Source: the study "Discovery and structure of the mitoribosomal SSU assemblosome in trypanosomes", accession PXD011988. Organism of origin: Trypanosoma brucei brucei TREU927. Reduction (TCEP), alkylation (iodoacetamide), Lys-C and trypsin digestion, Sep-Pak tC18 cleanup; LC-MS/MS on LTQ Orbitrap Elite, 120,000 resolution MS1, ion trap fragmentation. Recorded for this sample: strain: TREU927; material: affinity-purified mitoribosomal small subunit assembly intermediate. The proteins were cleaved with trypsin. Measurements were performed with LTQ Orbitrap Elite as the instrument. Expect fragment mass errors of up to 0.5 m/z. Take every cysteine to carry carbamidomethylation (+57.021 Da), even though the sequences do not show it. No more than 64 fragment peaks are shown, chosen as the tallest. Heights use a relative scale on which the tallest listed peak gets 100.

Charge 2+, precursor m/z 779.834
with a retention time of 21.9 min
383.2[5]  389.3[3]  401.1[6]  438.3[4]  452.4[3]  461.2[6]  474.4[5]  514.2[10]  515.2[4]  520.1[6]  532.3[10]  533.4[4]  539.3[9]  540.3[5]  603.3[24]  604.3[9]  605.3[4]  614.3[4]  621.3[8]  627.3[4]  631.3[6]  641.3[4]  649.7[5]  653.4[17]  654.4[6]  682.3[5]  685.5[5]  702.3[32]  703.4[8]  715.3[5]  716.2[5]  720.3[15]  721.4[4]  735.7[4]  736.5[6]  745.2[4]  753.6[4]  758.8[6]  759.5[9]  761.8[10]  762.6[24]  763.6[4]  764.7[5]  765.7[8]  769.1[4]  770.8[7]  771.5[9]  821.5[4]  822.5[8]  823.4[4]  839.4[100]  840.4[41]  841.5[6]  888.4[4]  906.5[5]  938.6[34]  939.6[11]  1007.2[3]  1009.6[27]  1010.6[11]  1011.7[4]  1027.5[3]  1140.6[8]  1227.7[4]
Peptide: EMASMAVGENSNYR, high, 99%
Modified residues: none
Theoretical neutral mass: 1557.6552 Da
Bonds covered: 8 of 13
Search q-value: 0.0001
From protein: Uncharacterized protein (Tb11.02.1110, Q386E8)
Location: 124-137
Taxon: Trypanosoma brucei
Labelled peaks:
| m/z | ion |
|---|---|
| 401.1 | b4-H2O |
| 452.4 | y3 |
| 532.3 | b5-H2O |
| 533.4 | b5-H2O 13C |
| 539.3 | y4 |
| 603.3 | b6-H2O |
| 604.3 | b6-H2O 13C |
| 614.3 | y11^2 |
| 621.3 | b6 |
| 653.4 | y5 |
| 654.4 | y5 13C |
| 702.3 | b7-H2O |
| 703.4 | b7-H2O 13C |
| 720.3 | b7 |
| 721.4 | b7 13C |
| 759.5 | b8-H2O |
| 821.5 | y7-H2O |
| 822.5 | y7-NH3 |
| 823.4 | y7-NH3 13C |
| 839.4 | y7 |
| 840.4 | y7 13C |
| 888.4 | b9-H2O |
| 906.5 | b9 |
| 938.6 | y8 |
| 939.6 | y8 13C |
| 1009.6 | y9 |
| 1010.6 | y9 13C |
| 1140.6 | y10 |
| 1227.7 | y11 |